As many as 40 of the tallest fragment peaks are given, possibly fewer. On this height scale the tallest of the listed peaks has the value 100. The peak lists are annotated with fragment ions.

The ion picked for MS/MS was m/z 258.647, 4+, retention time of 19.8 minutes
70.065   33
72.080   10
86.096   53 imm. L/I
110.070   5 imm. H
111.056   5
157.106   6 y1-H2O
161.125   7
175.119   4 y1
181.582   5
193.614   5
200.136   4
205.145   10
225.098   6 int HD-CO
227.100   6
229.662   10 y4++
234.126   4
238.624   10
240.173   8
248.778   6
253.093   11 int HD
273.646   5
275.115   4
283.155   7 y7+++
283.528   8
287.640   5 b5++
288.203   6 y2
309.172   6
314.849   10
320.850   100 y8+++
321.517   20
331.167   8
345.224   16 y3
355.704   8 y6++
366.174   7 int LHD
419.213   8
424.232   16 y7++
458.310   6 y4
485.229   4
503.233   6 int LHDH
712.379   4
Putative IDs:
1. ALHDHLGLR [0.99]
Modified residues: none
Molecular formula: C45H74N16O12
Cleavages seen: 7 of 8
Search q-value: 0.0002
Protein: Long-chain fatty acid transport protein 2 (SLC27A2, O14975)
Neutral mass: 1030.559 Da
Order not shown by the fragments: D4-H5

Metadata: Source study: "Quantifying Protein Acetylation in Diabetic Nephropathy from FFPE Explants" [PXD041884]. The sample was taken from Homo sapiens. The study tests whether lysine acetylation and protein abundance differ in formalin-fixed paraffin-embedded kidney explant tissue from patients with diabetic kidney disease (n=5) compared with non-diabetic donors (n=7). Total proteome and acetyl-lysine immunoprecipitated peptides were profiled. The deposited runs are group-pooled samples acquired in MS/MS mode to build the peptide identification library. The sample: material: kidney explant tissue (formalin-fixed paraffin-embedded); clinical group: non-diabetic control. Protein cleavage by trypsin. MS2 spectra: CID, acquired on 6550 iFunnel Q-TOF LC/MS.